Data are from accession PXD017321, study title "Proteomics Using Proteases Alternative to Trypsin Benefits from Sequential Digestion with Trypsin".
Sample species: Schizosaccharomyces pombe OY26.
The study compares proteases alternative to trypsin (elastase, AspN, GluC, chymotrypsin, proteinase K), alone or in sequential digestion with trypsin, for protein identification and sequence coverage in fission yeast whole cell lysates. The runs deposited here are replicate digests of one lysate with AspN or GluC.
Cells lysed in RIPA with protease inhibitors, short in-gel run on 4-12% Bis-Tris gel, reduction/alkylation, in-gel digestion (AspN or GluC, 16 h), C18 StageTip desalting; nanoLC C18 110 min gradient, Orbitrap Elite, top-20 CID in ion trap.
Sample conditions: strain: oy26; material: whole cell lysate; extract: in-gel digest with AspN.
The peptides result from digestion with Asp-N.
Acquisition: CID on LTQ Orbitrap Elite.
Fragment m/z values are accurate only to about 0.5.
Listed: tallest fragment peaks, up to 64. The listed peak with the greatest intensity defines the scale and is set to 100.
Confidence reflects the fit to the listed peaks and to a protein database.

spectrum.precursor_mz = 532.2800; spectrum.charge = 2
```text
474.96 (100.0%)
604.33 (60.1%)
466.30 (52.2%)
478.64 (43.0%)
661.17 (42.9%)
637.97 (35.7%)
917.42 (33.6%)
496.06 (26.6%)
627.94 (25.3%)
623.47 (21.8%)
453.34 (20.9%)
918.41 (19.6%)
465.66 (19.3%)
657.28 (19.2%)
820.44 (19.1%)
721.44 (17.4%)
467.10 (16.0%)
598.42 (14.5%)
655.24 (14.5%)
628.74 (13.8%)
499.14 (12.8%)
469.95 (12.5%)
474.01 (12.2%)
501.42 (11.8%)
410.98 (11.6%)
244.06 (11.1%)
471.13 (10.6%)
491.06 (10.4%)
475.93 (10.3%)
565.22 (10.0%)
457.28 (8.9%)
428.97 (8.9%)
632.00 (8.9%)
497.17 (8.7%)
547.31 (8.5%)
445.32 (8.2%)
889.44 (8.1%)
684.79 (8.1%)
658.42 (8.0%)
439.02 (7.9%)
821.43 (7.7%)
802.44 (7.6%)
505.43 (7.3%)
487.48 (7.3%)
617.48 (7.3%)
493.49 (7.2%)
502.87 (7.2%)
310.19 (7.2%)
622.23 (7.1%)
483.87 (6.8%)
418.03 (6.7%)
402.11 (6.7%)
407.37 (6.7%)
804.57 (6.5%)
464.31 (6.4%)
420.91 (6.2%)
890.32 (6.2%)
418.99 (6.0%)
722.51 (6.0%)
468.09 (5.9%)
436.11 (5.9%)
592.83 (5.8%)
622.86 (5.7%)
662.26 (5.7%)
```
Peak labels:
y8++	474.96
b8	917.42
b8 isotope	918.41
b6	657.28
y7	820.44
y6	721.44
b4	499.14
y7++	410.98
b2	244.06
y5	565.22
a8	889.44
b6 isotope	658.42
y7 isotope	821.43
y7-H2O	802.44
y2	310.19
y4	464.31
y6 isotope	722.51
Best match: DQVRTGPYK (99%)
Modifications: none | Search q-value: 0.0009 | Protein match: Tubulin alpha-1 chain (nda2, P04688) | Position in protein: 80-88 | Protein's organism: Schizosaccharomyces pombe | Measured neutral mass: 1062.545 Da | Residues whose order the peaks leave open: none